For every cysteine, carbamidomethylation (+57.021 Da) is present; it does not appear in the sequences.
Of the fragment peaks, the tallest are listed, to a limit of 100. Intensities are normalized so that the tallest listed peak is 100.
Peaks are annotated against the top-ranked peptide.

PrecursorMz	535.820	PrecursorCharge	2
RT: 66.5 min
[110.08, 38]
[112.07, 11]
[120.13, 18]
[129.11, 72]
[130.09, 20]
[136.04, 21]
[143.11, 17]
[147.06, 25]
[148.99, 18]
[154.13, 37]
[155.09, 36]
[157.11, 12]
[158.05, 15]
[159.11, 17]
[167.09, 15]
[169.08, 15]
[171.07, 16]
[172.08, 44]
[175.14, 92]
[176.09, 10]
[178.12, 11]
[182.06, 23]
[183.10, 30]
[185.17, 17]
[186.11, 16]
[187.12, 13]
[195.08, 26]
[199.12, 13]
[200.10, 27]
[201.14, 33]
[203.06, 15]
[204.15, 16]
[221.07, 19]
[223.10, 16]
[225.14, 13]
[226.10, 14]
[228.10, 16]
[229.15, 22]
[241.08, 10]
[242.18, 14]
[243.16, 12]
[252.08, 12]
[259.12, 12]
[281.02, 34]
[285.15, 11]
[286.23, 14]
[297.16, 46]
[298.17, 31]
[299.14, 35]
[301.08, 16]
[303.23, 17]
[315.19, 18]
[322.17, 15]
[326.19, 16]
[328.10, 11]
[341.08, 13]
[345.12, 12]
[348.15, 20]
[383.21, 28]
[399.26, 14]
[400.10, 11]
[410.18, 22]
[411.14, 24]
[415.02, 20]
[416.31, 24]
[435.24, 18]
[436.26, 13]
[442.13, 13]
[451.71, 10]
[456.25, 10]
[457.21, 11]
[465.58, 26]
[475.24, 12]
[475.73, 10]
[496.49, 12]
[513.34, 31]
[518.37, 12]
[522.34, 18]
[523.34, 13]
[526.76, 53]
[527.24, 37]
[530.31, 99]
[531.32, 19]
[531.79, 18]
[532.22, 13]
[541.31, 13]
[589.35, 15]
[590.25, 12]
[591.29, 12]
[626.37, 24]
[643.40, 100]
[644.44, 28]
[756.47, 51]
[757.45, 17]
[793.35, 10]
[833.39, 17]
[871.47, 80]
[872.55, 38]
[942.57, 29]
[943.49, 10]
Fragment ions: 175.14: y1 +R, 303.23: y2 +K, 416.31: y3 +L, 530.31: y4 +N, 643.40: y5 +L, 756.47: y6 +L, 871.47: y7 +D, 942.57: y8 +A, 200.10: b2 +QA, 315.19: b3 +D, 541.31: b5 +LL, 157.11: y1-18, 158.05: y1-17, 285.15: y2-18, 399.26: y3-17, 626.37: y5-17, 182.06: b2-18, 183.10: b2-17, 297.16: b3-18, 410.18: b4-18, 411.14: b4-17, 172.08: a2, 526.76: parent-18(2+), 531.32: y4 iso1, 644.44: y5 iso1, 757.45: y6 iso1, 872.55: y7 iso1, 943.49: y8 iso1
Suggested sequence: QADLLNLKR - 0.99
Mods: none; Cleavages seen: 8 of 8; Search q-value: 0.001; Organism: Escherichia coli; Observed mass: 1069.625 Da; Termini: one end was not made by the enzyme; Stretches of unproven order: none

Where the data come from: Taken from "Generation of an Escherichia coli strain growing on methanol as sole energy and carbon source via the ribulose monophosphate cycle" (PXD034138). Species: Escherichia coli. The sample: material: cells. The digest was prepared with trypsin. Run on Orbitrap Fusion Lumos. MS2 resolution: low (0.5 m/z tolerance).